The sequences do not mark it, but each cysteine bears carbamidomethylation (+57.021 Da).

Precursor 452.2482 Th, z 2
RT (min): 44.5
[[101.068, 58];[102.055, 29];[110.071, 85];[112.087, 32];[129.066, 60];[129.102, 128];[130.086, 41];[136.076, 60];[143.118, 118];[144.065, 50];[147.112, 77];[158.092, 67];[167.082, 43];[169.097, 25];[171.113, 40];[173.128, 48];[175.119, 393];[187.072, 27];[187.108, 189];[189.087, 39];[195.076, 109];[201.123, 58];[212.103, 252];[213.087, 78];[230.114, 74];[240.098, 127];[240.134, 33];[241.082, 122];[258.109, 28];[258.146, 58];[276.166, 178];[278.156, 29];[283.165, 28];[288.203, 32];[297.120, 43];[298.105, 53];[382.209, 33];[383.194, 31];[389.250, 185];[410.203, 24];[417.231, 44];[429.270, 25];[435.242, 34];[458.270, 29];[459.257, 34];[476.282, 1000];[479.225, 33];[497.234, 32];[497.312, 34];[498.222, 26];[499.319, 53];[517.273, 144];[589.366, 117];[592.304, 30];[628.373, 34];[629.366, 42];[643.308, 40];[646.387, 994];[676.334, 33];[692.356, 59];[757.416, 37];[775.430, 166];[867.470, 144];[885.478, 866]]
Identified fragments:
476.282  y4
646.387  y6
175.119  y1
389.250  y3
276.166  y2
775.430  y7
240.098  b2-H2O
241.082  b2-NH3
143.118  internal GL-CO
589.366  y5
230.114  a2
158.092  y1-NH3
201.123  internal LS
258.146  internal GLS
298.105  b3-NH3
173.128  internal LS-CO
297.120  b3-H2O
629.366  y6-NH3
171.113  internal GL
757.416  y7-H2O
628.373  y6-H2O
459.257  y4-NH3
240.134  internal GLS-H2O
112.087  immonium R-NH3
497.234  b5-H2O
102.055  immonium E
458.270  y4-H2O
258.109  b2
187.072  internal EG
498.222  b5-NH3
410.203  b4-H2O
Peptide call: QEGLSITR
ID confidence: 0.99
Modified residues: none | Calculated mass: 902.4821 Da | Intensity explained: 59% | Bond coverage: 7 of 7 | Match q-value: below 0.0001 | Source protein: N-acetyltransferase domain-containing protein (g.21942, A0A1B6FGQ4) | Location: 177-184 | Measured neutral mass: 902.482 Da

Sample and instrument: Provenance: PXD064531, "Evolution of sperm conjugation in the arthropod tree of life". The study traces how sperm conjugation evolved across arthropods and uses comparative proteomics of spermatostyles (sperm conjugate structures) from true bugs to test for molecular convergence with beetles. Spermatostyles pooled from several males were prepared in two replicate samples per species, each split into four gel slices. Proteolysis was carried out with trypsin. The measurements were made on Orbitrap Fusion Lumos.